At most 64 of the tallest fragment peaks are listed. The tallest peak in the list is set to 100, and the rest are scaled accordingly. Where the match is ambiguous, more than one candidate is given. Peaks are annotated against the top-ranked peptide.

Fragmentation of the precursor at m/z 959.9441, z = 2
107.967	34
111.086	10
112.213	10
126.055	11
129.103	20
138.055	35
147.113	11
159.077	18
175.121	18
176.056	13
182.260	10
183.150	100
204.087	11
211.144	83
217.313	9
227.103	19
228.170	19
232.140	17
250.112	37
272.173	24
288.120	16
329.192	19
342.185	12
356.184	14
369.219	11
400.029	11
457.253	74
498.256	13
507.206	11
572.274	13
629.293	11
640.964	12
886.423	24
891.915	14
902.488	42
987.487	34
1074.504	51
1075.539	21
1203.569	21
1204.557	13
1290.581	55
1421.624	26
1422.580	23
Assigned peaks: 175.121 -> y_1 +R | 272.173 -> y_2 +P | 329.192 -> y_3 +G | 457.253 -> y_4 +Q | 572.274 -> y_5 +D | 886.423 -> y_8 +SNI | 987.487 -> y_9 +T | 1074.504 -> y_10 +S | 1203.569 -> y_11 +E | 1290.581 -> y_12 +S | 1421.624 -> y_13 +M | 159.077 -> b_2 +TG | 288.120 -> b_3 +E | 498.256 -> b_5 +PL | 629.293 -> b_6 +M | 342.185 -> internal PLM
Call: TGEPLMSESTSNIDQGPR, probability 99%
PTMs: none | Molecular formula: C77H127N23O32S | Precursor error: -0.1 ppm | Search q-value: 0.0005 | Source protein: Bromodomain adjacent to zinc finger domain protein 1A (BAZ1A, Q9NRL2) | Position in protein: 859-876 | Taxon: Homo sapiens | Stretches of unproven order: T1-G2, P4-L5, S11-I13

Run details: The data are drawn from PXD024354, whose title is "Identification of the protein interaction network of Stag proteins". This sample is of Homo sapiens origin. The sample: strain: HCT116 RAD21-mAID-mClover OsTIR1; material: chromatin-bound protein immunoprecipitate. Digestion protease: trypsin. Tandem mass spectra were obtained on Q Exactive. The software merged each recognised isotope cluster into one peak at charge 1.